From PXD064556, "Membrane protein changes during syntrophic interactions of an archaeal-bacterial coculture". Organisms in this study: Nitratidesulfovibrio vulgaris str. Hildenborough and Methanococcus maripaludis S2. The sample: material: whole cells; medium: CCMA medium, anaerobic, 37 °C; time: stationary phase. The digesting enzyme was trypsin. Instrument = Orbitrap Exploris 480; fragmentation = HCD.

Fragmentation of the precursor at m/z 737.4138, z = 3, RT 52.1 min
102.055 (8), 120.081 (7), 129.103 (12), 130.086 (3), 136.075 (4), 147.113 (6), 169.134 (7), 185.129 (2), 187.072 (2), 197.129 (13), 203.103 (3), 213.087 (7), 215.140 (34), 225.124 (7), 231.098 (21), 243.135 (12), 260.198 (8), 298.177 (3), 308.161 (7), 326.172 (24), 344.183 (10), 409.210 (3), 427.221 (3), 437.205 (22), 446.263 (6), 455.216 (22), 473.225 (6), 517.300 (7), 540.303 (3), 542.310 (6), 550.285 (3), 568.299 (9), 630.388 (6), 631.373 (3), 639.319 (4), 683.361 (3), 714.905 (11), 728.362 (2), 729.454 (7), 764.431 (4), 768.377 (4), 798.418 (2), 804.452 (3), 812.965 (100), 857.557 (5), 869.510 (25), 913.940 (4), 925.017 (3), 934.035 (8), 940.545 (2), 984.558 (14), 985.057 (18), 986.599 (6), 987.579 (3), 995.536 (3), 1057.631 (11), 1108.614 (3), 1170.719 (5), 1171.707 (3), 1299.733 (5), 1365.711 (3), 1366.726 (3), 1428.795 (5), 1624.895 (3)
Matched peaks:
147.113 y1
260.198 y2
446.263 y4
517.300 y5
630.388 y6
729.454 y7
857.557 y8
986.599 y9
1057.631 y10
1170.719 y11
1428.795 y13
714.905 y13(2+)
764.431 y14(2+)
1624.895 y15
812.965 y15(2+)
869.510 y16(2+)
934.035 y17(2+)
984.558 y18(2+)
243.135 b2
344.183 b3
473.225 b4
683.361 b6
129.103 y1-18
130.086 y1-17
804.452 y15-17(2+)
925.017 y17-18(2+)
225.124 b2-18
326.172 b3-18
455.216 b4-18
568.299 b5-18
102.055 a1
215.140 a2
169.134 internal-PV-28
185.129 internal-LA
187.072 internal-GE
197.129 internal-PV
203.103 internal-TE-28
213.087 internal-TE-18
231.098 internal-TE
985.057 y18(2+) isotope
Peptide candidates:
1. ELTELPVEELAEKVIAGEIK, 99%
Molecular formula: C99H168N22O34
Monoisotopic mass: 2209.2093 Da
Matched intensity: 81%
Bonds covered: 16 of 19
Source protein: Large ribosomal subunit protein uL30 (rpl30, Q6LXD2)
Residues: 86-105
Taxon: Methanococcus maripaludis
Neutral mass: 2209.220 Da